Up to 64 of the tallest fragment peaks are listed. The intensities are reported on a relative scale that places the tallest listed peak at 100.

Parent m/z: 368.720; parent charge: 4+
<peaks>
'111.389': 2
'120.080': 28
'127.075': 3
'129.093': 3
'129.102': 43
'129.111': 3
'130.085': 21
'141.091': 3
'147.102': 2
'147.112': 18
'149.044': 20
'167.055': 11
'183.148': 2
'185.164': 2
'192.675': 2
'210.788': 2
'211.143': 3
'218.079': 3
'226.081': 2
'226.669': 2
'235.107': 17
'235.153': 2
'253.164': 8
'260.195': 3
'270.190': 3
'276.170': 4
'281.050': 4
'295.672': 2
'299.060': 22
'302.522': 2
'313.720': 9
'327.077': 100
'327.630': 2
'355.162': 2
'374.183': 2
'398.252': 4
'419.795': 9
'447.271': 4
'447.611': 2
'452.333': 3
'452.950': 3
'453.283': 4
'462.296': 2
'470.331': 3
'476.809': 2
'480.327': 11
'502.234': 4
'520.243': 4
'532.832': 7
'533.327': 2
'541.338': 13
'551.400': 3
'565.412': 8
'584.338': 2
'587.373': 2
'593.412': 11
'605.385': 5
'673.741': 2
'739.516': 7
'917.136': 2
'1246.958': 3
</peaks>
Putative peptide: N(deam)FKENVIRPILK
Certainty: very strong
Other candidates: none close
Modified residues: deamidation on N1; Theoretical neutral mass: 1470.8558 Da; Backbone bonds with an ion: 10 of 11; Protein: Mitochondrial disaggregase (CLPB, Q9H078); Organism: Homo sapiens; Observed mass: 1470.851 Da; Order not shown by the fragments: P9-I10
Marked peaks:
<peaks>
'111.389': 2 [none]
'120.080': 28 [immonium F]
'127.075': 3 [none]
'129.093': 3 [none]
'129.102': 43 [y1-H2O]
'129.111': 3 [none]
'130.085': 21 [y1-NH3]
'141.091': 3 [none]
'147.102': 2 [none]
'147.112': 18 [y1]
'149.044': 20 [none]
'167.055': 11 [none]
'183.148': 2 [none]
'185.164': 2 [none]
'192.675': 2 [none]
'210.788': 2 [none]
'211.143': 3 [none]
'218.079': 3 [none]
'226.081': 2 [none]
'226.669': 2 [none]
'235.107': 17 [a2]
'235.153': 2 [none]
'253.164': 8 [none]
'260.195': 3 [y2]
'270.190': 3 [none]
'276.170': 4 [none]
'281.050': 4 [none]
'295.672': 2 [none]
'299.060': 22 [none]
'302.522': 2 [none]
'313.720': 9 [y5^2+]
'327.077': 100 [none]
'327.630': 2 [none]
'355.162': 2 [none]
'374.183': 2 [none]
'398.252': 4 [none]
'419.795': 9 [y7^2+]
'447.271': 4 [none]
'447.611': 2 [none]
'452.333': 3 [none]
'452.950': 3 [y11^3+]
'453.283': 4 [y11^3+ iso1]
'462.296': 2 [none]
'470.331': 3 [y4]
'476.809': 2 [none]
'480.327': 11 [internal-IRPI]
'502.234': 4 [none]
'520.243': 4 [b4]
'532.832': 7 [none]
'533.327': 2 [none]
'541.338': 13 [y9^2+]
'551.400': 3 [none]
'565.412': 8 [none]
'584.338': 2 [none]
'587.373': 2 [none]
'593.412': 11 [none]
'605.385': 5 [y10^2+]
'673.741': 2 [none]
'739.516': 7 [y6]
'917.136': 2 [none]
'1246.958': 3 [none]
</peaks>

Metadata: In terms of species, the sample is from Homo sapiens. The proteins had been digested by trypsin. MS2 fragmentation method: HCD.